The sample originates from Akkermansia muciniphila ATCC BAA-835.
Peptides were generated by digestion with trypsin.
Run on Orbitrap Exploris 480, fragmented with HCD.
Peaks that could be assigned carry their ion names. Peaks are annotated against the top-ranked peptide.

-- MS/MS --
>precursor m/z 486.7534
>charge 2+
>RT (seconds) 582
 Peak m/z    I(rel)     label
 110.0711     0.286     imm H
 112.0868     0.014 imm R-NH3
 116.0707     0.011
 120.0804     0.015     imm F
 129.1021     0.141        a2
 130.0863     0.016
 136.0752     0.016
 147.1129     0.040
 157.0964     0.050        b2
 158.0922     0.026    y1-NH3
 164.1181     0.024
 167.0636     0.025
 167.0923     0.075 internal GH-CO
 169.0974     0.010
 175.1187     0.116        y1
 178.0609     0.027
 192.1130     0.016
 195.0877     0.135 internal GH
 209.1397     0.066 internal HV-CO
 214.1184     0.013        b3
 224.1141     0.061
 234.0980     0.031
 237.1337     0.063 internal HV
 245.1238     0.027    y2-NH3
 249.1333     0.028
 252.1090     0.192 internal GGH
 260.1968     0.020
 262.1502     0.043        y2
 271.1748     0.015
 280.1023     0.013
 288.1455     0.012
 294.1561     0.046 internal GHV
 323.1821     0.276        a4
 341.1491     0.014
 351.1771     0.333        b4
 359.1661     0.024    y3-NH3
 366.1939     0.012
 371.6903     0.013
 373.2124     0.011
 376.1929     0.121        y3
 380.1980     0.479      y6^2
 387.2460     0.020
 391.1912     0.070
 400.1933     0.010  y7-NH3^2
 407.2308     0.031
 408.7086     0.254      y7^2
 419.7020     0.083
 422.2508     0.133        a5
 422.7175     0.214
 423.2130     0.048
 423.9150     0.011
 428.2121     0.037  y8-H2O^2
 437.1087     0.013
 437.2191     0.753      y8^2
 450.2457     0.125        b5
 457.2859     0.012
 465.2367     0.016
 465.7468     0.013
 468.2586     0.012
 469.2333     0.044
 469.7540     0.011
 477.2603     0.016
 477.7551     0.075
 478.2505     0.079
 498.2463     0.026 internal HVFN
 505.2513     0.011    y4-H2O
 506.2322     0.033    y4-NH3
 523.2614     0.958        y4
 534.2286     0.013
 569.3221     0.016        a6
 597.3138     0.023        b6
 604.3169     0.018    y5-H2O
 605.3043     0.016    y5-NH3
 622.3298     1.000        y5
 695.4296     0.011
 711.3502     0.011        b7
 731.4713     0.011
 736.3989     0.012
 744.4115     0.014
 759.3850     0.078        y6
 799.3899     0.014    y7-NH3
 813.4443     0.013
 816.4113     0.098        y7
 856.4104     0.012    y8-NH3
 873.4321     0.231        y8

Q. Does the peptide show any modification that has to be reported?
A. None to report.

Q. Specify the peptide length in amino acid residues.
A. 9 residues long.

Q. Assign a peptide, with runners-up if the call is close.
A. VGGHVFNSR, confident, 99%

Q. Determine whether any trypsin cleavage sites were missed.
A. Zero missed sites.

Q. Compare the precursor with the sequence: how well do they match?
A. Since the calculated m/z is 486.7541, the error works out to -1.5 ppm.

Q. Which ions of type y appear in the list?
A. y1, y2, y3, y4, y5, y6, y7 and y8.

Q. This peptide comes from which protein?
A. UDP-galactopyranose mutase (Amuc_1072, B2UR13), residues 53 to 61.